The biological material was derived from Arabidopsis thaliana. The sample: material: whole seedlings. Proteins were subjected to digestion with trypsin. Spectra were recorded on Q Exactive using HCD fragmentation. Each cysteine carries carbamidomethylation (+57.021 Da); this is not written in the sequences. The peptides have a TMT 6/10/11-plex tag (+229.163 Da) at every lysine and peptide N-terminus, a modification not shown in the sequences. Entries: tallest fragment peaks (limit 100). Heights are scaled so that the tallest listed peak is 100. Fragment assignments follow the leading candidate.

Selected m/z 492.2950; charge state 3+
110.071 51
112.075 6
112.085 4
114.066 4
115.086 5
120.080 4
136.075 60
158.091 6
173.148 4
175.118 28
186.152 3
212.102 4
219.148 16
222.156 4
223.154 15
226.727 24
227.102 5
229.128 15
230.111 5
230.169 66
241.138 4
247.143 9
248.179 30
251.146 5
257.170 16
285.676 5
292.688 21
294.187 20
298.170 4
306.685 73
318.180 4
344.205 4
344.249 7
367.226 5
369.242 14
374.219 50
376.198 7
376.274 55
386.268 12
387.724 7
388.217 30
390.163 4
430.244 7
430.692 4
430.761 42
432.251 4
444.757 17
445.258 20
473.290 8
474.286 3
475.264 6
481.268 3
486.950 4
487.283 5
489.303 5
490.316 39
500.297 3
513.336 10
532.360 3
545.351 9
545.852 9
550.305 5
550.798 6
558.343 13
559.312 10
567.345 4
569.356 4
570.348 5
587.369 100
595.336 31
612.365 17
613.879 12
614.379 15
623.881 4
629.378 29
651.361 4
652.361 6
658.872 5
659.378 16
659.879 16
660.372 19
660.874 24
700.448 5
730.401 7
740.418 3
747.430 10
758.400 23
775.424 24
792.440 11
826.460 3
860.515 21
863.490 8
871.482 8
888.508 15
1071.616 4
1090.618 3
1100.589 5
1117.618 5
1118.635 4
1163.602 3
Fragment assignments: {"y1": 376.274, "y2": 490.316, "y3": 587.369, "y3^2+": 294.187, "y4": 700.448, "b1": 386.268, "b3": 612.365, "b3^2+": 306.685, "b4": 775.424, "b4^2+": 388.217, "b5": 888.508, "b5^2+": 444.757, "b7^2+": 550.305, "y2-17": 473.290, "y3-18": 569.356, "y3-17^2+": 285.676, "b3-17": 595.336, "b3-17^2+": 298.170, "b4-17": 758.400, "b5-17": 871.482, "a4": 747.430, "a5": 860.515, "internal-PN": 212.102, "internal-PE": 227.102, "internal-PEY": 390.163, "imm R-17": 112.085, "imm Y": 136.075, "intact tag": 230.169, "b5^2+ M+1": 445.258, "y2-17 M+1": 474.286, "b7^2+ M+1": 550.798}
Proposed peptide: RPEYIPNK (secure)
PTMs: only the fixed ones
Calculated monoisotopic mass: 1473.8709 Da
Share of listed intensity explained: 49%
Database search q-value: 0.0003
Precursor neutral mass: 1473.863 Da